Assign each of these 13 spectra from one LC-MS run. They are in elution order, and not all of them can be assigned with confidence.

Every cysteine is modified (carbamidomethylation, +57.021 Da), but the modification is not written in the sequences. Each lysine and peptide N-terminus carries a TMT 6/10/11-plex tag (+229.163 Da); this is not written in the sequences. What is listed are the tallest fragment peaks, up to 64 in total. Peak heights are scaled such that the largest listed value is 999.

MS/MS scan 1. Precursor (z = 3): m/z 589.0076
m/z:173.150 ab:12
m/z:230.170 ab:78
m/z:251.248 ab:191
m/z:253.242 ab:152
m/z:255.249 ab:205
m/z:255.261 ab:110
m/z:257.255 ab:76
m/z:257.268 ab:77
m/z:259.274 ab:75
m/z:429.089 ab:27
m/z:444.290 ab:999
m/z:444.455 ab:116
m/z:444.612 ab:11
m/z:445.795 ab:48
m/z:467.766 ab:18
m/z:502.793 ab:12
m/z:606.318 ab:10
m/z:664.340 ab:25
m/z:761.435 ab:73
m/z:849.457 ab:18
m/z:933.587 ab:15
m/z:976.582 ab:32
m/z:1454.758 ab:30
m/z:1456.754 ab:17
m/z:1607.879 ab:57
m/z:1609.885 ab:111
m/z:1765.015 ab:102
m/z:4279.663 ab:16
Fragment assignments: 230.17 [cleaved tag], 502.79 [b6++], 761.44 [y6], 1765.02 [precursor]
Best hit: GGESSKPGGSSK (uncertain)

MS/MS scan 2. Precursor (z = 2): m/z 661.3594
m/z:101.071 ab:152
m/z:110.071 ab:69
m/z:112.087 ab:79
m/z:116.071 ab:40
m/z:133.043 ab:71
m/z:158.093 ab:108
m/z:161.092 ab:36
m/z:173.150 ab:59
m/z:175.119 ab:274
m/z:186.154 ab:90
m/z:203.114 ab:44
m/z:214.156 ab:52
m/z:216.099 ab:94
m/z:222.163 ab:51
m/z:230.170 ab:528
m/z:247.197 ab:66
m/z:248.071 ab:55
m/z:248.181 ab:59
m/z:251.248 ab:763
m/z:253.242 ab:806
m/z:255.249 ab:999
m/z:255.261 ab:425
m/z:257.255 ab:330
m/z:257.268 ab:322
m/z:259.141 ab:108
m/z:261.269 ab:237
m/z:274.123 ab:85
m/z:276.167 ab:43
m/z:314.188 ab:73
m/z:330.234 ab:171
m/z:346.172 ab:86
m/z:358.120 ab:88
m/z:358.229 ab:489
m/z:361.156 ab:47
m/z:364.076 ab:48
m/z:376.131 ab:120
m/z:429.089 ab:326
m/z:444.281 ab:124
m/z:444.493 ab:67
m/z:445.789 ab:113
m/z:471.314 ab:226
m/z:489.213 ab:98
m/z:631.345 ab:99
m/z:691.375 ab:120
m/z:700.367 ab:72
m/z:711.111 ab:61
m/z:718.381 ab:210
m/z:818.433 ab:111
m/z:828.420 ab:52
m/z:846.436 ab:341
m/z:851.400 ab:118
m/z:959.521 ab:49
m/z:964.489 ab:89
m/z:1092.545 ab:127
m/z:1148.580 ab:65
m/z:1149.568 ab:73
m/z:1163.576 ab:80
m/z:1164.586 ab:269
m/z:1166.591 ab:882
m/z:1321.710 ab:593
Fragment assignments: 101.07 [imm(Q)], 112.09 [imm(R-NH3)], 133.04 [imm(C(cam))], 158.09 [y1-NH3], 175.12 [y1], 230.17 [cleaved tag], 259.14 [y2-NH3], 276.17 [y2], 330.23 [a1], 346.17 [y3-NH3], 358.12 [int CSQ-H2O], 358.23 [b1], 361.16 [int ICS], 376.13 [int CSQ], 471.31 [b2], 489.21 [int ICSQ], 631.35 [b3], 691.38 [y6], 700.37 [b4-H2O], 718.38 [b4], 828.42 [b5-H2O], 846.44 [b5], 851.40 [y7], 959.52 [b6], 964.49 [y8], 1321.71 [precursor]
Best hit: QICSQLSTR (secure)
Backbone bonds with an ion: 8 of 8
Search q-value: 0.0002
Order not shown by the fragments: none

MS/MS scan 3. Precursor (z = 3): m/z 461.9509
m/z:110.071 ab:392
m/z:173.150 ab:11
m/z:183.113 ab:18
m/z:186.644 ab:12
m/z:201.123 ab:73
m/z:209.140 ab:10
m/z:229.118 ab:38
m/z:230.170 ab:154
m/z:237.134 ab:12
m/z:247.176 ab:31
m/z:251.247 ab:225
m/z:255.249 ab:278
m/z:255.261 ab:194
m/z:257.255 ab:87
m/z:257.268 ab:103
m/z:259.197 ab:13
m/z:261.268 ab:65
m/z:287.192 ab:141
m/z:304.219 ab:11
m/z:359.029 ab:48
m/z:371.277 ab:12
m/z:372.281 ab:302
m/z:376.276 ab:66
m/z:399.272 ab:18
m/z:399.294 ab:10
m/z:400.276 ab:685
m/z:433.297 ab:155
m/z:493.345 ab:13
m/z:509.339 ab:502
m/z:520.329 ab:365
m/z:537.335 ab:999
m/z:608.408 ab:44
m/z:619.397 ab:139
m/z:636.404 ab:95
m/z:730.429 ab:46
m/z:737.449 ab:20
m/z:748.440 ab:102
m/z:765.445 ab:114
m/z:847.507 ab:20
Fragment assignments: 110.07 [imm(H)], 201.12 [int VE-CO], 209.14 [int HV-CO], 229.12 [int VE], 230.17 [cleaved tag], 237.13 [int HV], 259.20 [a1], 287.19 [b1], 372.28 [a2], 376.28 [y1], 400.28 [b2], 433.30 [y2], 509.34 [a3], 520.33 [y3], 537.34 [b3], 608.41 [a4], 619.40 [y4], 636.40 [b4], 730.43 [y5-H2O], 737.45 [a5], 748.44 [y5], 765.45 [b5], 847.51 [y6]
Best hit: GIHVEVSGK (secure)
Backbone bonds with an ion: 8 of 8
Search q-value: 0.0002
Order not shown by the fragments: none

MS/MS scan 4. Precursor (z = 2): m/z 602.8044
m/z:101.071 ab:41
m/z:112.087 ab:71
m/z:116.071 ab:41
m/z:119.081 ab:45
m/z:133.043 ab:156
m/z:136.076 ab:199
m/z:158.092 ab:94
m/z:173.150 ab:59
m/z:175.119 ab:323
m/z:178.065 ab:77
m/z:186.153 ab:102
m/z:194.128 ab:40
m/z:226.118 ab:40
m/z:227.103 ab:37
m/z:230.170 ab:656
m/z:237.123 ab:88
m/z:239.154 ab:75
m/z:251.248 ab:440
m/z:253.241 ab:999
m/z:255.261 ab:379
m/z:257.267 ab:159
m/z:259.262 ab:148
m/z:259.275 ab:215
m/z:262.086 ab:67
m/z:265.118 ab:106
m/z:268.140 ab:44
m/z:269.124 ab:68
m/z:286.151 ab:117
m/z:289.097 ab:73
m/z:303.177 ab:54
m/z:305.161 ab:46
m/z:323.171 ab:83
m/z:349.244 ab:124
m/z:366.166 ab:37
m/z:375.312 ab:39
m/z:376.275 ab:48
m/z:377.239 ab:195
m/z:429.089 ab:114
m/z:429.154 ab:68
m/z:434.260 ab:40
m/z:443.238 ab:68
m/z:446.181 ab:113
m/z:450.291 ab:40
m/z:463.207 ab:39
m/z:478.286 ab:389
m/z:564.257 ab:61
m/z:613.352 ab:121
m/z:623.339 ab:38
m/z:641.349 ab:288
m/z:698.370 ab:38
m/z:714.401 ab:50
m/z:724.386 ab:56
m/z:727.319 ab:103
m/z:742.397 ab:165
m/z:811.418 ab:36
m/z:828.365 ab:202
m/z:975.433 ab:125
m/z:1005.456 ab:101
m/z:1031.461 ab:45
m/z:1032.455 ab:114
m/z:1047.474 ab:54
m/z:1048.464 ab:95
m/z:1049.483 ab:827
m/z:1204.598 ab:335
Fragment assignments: 101.07 [imm(Q)], 112.09 [imm(R-NH3)], 133.04 [imm(C(cam))], 136.08 [imm(Y)], 158.09 [y1-NH3], 175.12 [y1], 230.17 [cleaved tag], 286.15 [y2-NH3], 303.18 [y2], 349.24 [a1], 366.17 [int TYT], 377.24 [b1], 446.18 [y3-NH3], 450.29 [a2], 463.21 [y3], 478.29 [b2], 564.26 [y4], 613.35 [a3], 623.34 [b3-H2O], 641.35 [b3], 714.40 [a4], 724.39 [b4-H2O], 727.32 [y5], 742.40 [b4], 828.37 [y6], 1204.60 [precursor]
Best hit: FTYTCQR (secure)
Backbone bonds with an ion: 6 of 6
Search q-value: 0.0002
Order not shown by the fragments: none

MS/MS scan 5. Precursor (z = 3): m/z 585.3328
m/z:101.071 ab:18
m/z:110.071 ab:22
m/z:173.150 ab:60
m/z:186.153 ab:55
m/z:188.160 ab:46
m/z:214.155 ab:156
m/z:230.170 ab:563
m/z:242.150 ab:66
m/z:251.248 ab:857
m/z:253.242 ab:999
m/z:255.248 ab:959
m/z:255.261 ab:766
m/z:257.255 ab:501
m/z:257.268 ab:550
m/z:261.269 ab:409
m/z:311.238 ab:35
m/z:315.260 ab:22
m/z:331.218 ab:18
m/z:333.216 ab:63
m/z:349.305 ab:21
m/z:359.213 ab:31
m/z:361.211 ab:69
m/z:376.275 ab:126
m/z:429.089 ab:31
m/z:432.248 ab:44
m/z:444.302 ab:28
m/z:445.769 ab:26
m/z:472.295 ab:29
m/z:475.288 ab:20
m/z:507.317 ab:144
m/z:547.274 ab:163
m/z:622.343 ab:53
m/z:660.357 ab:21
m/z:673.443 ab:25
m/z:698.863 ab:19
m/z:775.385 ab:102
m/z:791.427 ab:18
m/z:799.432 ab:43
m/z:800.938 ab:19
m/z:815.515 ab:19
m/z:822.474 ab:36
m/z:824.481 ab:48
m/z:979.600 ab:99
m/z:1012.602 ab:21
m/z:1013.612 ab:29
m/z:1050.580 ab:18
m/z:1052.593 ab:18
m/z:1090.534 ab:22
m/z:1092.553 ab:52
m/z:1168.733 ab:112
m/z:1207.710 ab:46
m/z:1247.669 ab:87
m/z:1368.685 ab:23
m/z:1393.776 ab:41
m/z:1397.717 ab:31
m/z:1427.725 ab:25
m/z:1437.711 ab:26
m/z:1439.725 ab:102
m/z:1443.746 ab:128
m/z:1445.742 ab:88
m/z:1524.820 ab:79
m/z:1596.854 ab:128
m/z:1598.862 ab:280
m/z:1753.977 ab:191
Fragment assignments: 230.17 [cleaved tag], 333.22 [a1], 361.21 [b1], 376.28 [y1], 432.25 [b2], 507.32 [y2], 547.27 [b3], 622.34 [y3], 660.36 [b4], 775.39 [b5], 979.60 [y4], 1207.71 [y6], 1247.67 [b7], 1393.78 [y8], 1753.98 [precursor]
Best hit: MADLDKDMK (probable)
Backbone bonds with an ion: 8 of 8
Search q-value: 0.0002
Order not shown by the fragments: none

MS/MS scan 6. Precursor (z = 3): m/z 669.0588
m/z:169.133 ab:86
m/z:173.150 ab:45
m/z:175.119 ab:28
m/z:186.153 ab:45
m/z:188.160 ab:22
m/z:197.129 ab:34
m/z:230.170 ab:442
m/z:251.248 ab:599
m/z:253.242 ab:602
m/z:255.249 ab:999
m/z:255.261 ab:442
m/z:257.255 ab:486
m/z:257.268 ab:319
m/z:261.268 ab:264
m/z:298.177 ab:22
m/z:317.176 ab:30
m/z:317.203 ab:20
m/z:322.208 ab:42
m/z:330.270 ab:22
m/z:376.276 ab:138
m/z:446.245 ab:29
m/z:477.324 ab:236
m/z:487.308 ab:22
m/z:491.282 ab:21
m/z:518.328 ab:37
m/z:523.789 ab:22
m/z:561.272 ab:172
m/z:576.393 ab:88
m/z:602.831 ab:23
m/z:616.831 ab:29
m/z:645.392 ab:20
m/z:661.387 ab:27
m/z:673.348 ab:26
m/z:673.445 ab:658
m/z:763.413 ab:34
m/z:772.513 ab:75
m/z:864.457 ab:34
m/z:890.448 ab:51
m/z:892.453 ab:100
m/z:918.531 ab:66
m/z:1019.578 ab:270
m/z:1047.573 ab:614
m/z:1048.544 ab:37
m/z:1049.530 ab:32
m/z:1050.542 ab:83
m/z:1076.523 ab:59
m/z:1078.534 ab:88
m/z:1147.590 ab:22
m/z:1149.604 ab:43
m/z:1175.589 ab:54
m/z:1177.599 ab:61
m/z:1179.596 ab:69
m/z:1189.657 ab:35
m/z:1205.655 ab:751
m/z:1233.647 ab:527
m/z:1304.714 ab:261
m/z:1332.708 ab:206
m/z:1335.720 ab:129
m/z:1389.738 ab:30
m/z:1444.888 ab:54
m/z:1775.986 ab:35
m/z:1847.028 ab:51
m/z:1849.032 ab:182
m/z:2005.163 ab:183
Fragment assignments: 230.17 [cleaved tag], 298.18 [int PVT], 317.20 [b1], 376.28 [y1], 446.25 [b2], 477.32 [y2], 561.27 [b3], 576.39 [y3], 673.45 [y4], 772.51 [y5], 918.53 [b4], 1019.58 [a5], 1047.57 [b5], 1205.66 [a6], 1233.65 [b6], 1444.89 [y8], 2005.16 [precursor]
Best hit: SEDKEWVPVTK (secure)
Backbone bonds with an ion: 10 of 10
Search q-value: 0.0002
Order not shown by the fragments: none

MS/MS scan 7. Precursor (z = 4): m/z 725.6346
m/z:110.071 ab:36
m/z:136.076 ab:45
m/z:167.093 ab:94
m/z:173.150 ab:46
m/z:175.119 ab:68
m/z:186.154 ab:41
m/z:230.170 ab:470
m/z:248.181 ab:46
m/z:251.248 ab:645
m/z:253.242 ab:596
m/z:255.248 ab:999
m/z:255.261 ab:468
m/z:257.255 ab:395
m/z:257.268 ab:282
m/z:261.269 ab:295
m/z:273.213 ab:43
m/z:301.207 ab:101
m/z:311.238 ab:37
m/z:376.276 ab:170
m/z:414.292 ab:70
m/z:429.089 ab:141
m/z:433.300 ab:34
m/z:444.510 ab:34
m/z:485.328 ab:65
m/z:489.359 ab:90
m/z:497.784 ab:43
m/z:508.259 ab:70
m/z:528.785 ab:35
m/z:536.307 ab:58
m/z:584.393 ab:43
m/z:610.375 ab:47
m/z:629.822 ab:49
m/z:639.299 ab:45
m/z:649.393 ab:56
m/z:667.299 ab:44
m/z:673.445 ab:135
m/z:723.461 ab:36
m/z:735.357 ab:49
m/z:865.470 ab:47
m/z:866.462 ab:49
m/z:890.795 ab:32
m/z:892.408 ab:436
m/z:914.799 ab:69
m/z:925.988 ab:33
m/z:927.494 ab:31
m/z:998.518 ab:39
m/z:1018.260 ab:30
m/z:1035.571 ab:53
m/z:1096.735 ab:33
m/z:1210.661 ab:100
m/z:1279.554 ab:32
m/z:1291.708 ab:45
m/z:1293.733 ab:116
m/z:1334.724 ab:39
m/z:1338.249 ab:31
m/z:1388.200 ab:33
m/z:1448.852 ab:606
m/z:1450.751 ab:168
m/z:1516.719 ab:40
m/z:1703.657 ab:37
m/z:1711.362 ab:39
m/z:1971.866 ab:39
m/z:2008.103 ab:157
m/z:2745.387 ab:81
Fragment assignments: 136.08 [imm(Y)], 175.12 [y1], 230.17 [cleaved tag], 508.26 [b2], 639.30 [b3], 667.30 [y5], 866.46 [b16+++], 892.41 [y7], 1210.66 [b6], 2008.10 [b11]
Best hit: YDMVKDEPVKDPQGFCQR (probable)
Backbone bonds with an ion: 7 of 17
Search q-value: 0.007
Order not shown by the fragments: Y1-D2, V4-D6, E7-D11, P12-Q13, G14-C16

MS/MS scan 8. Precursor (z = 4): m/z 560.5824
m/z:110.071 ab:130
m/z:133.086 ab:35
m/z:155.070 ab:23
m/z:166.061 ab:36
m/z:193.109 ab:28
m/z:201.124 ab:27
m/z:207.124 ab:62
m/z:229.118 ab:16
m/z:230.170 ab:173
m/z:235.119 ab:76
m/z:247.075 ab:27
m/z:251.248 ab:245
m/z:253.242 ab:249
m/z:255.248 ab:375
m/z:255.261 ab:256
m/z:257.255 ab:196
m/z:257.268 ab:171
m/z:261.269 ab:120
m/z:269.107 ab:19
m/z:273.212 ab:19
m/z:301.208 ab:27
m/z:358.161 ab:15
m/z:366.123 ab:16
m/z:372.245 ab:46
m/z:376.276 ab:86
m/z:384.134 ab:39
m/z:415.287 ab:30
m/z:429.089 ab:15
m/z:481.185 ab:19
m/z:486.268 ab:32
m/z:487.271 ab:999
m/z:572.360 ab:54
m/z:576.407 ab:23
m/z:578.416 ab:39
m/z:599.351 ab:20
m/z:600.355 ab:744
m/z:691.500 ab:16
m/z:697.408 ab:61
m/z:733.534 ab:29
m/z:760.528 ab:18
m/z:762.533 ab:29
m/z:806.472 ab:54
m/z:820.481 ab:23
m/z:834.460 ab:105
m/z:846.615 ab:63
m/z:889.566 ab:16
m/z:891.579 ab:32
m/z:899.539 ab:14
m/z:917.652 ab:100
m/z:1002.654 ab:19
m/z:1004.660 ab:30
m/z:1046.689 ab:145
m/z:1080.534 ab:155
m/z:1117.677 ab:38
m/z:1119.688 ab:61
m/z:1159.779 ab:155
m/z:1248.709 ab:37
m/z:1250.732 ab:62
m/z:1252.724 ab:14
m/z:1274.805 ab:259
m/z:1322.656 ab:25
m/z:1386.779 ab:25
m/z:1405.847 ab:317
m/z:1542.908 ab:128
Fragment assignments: 110.07 [imm(H)], 201.12 [int DL-CO], 207.12 [int PH-CO], 229.12 [int DL], 230.17 [cleaved tag], 235.12 [int PH], 247.08 [int MD], 269.11 [int HM], 273.21 [a1], 301.21 [b1], 358.16 [int DIE], 372.25 [b2], 376.28 [y1], 384.13 [int HMD], 481.19 [int PHMD], 487.27 [b3], 572.36 [a4], 600.36 [b4], 697.41 [b5], 733.53 [y2], 806.47 [a6], 820.48 [y10++], 834.46 [b6], 846.62 [y3], 917.65 [y4], 1046.69 [y5], 1080.53 [b8], 1159.78 [y6], 1274.81 [y7], 1322.66 [b10], 1405.85 [y8], 1542.91 [y9]
Best hit: AADLPHMDIEALKK (secure)
Backbone bonds with an ion: 13 of 13
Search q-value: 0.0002
Order not shown by the fragments: none

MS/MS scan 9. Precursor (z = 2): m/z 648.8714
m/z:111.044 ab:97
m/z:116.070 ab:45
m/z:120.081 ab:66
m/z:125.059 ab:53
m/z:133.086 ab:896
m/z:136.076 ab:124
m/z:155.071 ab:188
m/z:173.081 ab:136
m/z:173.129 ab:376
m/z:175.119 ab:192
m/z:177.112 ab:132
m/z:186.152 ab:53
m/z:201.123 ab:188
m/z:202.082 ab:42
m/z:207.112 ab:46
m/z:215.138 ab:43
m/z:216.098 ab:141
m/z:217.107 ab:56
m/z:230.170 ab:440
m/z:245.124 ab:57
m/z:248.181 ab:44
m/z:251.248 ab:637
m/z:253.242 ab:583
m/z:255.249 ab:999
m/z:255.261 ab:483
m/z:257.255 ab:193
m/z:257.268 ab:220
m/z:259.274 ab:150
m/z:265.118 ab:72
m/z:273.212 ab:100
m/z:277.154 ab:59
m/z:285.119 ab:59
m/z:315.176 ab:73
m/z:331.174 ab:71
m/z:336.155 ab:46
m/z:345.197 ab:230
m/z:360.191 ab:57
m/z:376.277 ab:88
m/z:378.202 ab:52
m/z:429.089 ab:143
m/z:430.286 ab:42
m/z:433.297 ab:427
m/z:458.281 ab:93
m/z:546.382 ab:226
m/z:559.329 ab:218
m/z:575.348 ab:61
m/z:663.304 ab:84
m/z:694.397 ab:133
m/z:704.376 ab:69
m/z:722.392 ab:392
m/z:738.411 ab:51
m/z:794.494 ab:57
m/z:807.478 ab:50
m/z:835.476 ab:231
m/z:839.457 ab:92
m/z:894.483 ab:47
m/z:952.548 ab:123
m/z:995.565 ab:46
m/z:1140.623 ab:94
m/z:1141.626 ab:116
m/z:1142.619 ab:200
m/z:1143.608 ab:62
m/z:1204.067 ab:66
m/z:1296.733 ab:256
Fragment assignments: 136.08 [imm(Y)], 175.12 [y1], 230.17 [cleaved tag], 245.12 [y2-NH3], 331.17 [y3-H2O], 345.20 [b1], 430.29 [a2], 458.28 [b2], 559.33 [b3], 575.35 [y5], 694.40 [a4], 704.38 [b4-H2O], 722.39 [b4], 738.41 [y6], 807.48 [a5], 835.48 [b5], 839.46 [y7], 952.55 [y8], 1296.73 [precursor]
Best hit: DITYLISSR (secure)
Backbone bonds with an ion: 6 of 8
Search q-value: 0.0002
Order not shown by the fragments: I6-S8

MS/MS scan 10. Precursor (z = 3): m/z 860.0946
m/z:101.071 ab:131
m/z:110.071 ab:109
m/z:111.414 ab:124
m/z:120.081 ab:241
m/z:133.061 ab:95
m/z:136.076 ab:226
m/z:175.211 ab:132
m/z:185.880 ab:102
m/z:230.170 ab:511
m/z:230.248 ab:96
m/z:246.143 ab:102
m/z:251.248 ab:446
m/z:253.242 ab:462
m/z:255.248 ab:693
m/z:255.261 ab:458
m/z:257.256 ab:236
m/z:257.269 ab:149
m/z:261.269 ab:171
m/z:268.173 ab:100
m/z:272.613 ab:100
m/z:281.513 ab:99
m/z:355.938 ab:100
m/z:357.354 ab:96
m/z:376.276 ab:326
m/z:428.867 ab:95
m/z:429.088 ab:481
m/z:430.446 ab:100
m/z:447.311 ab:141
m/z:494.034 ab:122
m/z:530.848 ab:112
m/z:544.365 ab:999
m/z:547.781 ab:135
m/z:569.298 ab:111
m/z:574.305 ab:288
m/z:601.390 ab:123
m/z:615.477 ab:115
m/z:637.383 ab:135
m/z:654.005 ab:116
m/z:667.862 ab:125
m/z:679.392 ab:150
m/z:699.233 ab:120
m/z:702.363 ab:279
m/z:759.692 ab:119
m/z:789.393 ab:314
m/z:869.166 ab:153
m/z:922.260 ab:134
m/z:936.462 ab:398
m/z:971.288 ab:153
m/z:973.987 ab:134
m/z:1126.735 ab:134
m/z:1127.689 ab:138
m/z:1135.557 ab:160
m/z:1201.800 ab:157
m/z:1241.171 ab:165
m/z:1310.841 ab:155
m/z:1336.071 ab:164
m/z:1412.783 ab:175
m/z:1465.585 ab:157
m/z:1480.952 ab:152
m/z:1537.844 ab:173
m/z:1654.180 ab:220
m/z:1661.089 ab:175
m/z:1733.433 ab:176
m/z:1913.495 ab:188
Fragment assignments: 101.07 [imm(Q)], 120.08 [imm(F)], 136.08 [imm(Y)], 230.17 [cleaved tag], 376.28 [y1], 447.31 [y2], 544.37 [y3], 574.31 [b4], 702.36 [b5], 789.39 [b6], 936.46 [b7], 1135.56 [b9]
Best hit: EGASQSFAQYNMDQFTPAK (probable)
Backbone bonds with an ion: 8 of 18
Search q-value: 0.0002
Order not shown by the fragments: E1-S4, A8-Q9, Y10-T16

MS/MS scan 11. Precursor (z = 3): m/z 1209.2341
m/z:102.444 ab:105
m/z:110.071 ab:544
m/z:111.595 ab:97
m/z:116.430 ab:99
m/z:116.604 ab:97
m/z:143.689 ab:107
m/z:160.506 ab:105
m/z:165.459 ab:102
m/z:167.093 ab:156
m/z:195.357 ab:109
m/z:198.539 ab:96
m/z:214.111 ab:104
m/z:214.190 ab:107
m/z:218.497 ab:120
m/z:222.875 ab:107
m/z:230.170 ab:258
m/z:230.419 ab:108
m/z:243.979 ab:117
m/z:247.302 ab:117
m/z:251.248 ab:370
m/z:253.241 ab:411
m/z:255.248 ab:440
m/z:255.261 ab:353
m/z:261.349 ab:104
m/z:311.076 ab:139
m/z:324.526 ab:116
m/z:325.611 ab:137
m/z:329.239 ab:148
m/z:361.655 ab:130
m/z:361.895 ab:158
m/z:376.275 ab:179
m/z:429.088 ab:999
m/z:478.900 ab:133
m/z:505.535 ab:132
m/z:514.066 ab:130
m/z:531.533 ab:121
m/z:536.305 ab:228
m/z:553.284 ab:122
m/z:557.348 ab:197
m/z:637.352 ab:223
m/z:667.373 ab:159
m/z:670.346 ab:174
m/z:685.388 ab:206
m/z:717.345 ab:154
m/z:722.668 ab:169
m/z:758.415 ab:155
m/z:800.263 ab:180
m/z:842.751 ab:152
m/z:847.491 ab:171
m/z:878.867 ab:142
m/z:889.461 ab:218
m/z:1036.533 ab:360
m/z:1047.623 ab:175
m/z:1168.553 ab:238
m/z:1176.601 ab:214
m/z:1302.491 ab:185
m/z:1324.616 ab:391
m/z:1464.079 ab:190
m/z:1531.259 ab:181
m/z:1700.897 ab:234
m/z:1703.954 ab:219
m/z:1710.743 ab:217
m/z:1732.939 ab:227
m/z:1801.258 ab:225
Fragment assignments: 110.07 [imm(H)], 230.17 [cleaved tag], 329.24 [b1], 376.28 [y1], 536.31 [y2], 557.35 [b3], 637.35 [y3], 758.42 [b5], 847.49 [y5], 889.46 [b6], 1036.53 [b7], 1324.62 [b10], 1710.74 [y14]
Best hit: VLDNSMFCAGHLQGGVDSCQGDSGGPLTCK (probable)
Backbone bonds with an ion: 11 of 29
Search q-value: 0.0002
Order not shown by the fragments: L2-D3, N4-S5, C8-G10, H11-V16, D17-G25, P26-L27

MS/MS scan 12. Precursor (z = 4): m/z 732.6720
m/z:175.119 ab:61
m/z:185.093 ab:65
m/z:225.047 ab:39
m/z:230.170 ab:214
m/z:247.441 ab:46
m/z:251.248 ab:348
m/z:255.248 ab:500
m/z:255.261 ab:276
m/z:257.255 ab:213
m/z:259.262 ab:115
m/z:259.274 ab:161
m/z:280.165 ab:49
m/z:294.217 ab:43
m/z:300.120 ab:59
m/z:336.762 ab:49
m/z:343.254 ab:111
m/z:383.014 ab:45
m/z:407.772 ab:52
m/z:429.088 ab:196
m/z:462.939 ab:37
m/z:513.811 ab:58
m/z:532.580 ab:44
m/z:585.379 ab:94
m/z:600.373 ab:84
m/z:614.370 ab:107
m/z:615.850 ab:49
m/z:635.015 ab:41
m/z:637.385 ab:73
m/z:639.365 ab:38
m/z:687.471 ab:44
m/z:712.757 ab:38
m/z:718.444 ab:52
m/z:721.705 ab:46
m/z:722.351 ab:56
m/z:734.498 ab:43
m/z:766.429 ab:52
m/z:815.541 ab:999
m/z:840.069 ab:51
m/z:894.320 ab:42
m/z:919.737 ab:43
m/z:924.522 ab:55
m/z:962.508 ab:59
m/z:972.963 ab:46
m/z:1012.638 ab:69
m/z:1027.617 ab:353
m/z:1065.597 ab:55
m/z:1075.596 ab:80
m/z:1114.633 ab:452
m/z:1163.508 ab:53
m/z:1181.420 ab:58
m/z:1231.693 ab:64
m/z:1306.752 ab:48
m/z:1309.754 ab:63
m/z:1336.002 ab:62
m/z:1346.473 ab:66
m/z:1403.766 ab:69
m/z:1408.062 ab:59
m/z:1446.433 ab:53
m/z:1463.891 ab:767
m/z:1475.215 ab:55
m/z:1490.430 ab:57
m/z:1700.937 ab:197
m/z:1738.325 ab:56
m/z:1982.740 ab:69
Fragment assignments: 175.12 [y1], 230.17 [cleaved tag], 294.22 [b1++], 300.12 [int PDS], 614.37 [b7++], 718.44 [y4], 815.54 [b3], 962.51 [y6], 1027.62 [b5], 1075.60 [y7], 1403.77 [y10], 1700.94 [y13]
Best hit: KLDPDSIPSITQVIEDDKAR (secure)
Backbone bonds with an ion: 9 of 19
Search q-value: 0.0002
Order not shown by the fragments: L2-D3, P4-D5, S6-I7, P8-I10, T11-V13, E15-D16, D17-A19

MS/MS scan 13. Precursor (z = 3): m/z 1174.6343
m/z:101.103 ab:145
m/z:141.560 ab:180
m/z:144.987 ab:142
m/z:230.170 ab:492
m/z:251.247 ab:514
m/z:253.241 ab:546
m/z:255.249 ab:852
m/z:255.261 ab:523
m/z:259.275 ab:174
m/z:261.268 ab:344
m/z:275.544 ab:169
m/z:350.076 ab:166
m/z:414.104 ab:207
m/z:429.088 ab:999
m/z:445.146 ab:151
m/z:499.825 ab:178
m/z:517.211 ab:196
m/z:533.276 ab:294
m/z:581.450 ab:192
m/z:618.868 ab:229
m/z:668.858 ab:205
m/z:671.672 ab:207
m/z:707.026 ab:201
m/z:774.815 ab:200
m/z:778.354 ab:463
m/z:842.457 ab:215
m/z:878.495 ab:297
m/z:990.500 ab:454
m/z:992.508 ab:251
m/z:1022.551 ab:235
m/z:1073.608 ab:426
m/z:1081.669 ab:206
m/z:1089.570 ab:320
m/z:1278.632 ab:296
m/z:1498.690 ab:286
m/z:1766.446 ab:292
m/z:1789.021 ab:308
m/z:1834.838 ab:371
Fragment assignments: 230.17 [cleaved tag], 533.28 [b3], 778.35 [b5], 990.50 [b7], 1073.61 [y7], 1089.57 [b8]
Best hit: SSEMNVLVPNKDGEFTEIPVPEQFK (uncertain)

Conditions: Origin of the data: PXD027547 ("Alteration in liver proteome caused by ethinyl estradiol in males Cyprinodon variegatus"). The sample under study is from Cyprinodon variegatus. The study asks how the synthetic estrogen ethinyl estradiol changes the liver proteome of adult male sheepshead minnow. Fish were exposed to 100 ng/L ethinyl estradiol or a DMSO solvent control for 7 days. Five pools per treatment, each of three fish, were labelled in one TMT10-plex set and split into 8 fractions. Liver proteins extracted in urea/thiourea/CHAPS by sonication, acetone precipitated, trypsin digested, TMT10-plex labelled, pooled, high-pH reversed-phase fractionated into 8 fractions; nanoLC (EASY-nLC) ESI-MS/MS on LTQ Orbitrap Elite. Sample details: run type: fraction series; material: liver; sex: male; TMT mix: 5 ethinyl estradiol 100 ng/L pools and 5 solvent control (DMSO) pools; time: 7 days exposure. The sample was digested using trypsin. The measurements were made on LTQ Orbitrap Elite.